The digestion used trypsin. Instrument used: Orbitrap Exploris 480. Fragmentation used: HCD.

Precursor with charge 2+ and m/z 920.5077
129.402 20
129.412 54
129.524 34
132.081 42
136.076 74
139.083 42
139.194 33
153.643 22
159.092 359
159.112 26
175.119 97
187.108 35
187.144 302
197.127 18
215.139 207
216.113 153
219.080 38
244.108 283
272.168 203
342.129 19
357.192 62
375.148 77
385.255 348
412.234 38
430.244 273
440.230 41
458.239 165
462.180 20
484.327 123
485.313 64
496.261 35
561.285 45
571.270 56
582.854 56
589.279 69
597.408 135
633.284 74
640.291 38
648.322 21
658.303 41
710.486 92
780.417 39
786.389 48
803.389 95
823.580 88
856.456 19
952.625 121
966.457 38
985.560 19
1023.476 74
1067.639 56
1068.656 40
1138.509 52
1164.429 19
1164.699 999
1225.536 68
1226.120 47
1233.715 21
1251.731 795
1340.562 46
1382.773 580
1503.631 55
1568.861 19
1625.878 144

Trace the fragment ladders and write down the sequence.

Since the precursor at m/z 920.5077 has charge 2+, its neutral mass is 1839.001 Da.

y ions read from the C-terminal end; the starting point is water plus a proton (19.018):
y1 175.119: +156.101 = R
y2 272.168: +97.049 = P
y3 385.255: +113.087 = L/I
y4 484.327: +99.072 = V
y5 597.408: +113.081 = L/I
y6 710.486: +113.078 = L/I
y7 823.580: +113.094 = L/I
y8 952.625: +129.045 = E
y9 1067.639: +115.014 = D
y10 1164.699: +97.060 = P
y11 1251.731: +87.032 = S
y12 1382.773: +131.042 = M
y14 1625.878: +243.105 = a gap that fits D + K, or D + Q, or E + N, or G + W (order open)
Remaining mass between the last y ion and MH+: 214.13 = a gap that fits L/I + T (order open)

Start at 1.007 (a proton) and follow the b series from the N-terminus:
b2 215.139: +214.132 = a gap that fits L/I + T (order open)
b4 458.239: +243.100 = a gap that fits D + Q, or E + N, or G + W (order open)
b5 589.279: +131.040 = M

Result: (214.132 Da)(243.100 Da)MSPDELLLVLPR, incomplete where a mass is shown. Any L could be I.

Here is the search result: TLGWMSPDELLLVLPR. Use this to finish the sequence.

Gap 214.132 -> TL (214.132)
Gap 243.100 -> GW (243.101)
Peptide mass: 1838.996 Da (calculated).

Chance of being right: 0.99
Peak assignments: immonium W (159.092), y1 (175.119), a2 (187.144), b2-18 (197.127), b2 (215.139), GW-28 internal (216.113), MS internal (219.080), GW internal (244.108), y2 (272.168), PDE internal (342.129), LGW internal (357.192), GWM internal (375.148), y3 (385.255), a4 (430.244), b4-18 (440.230), b4 (458.239), GWMS internal (462.180), y4 (484.327), a5 (561.285), b5-18 (571.270), y10^2+ (582.854), b5 (589.279), y5 (597.408), b6-18 (658.303), y6 (710.486), y7 (823.580), y8 (952.625), y9 (1067.639), y10 (1164.699), y11-18 (1233.715), y11 (1251.731), y12 (1382.773), b14 (1568.861), y14 (1625.878)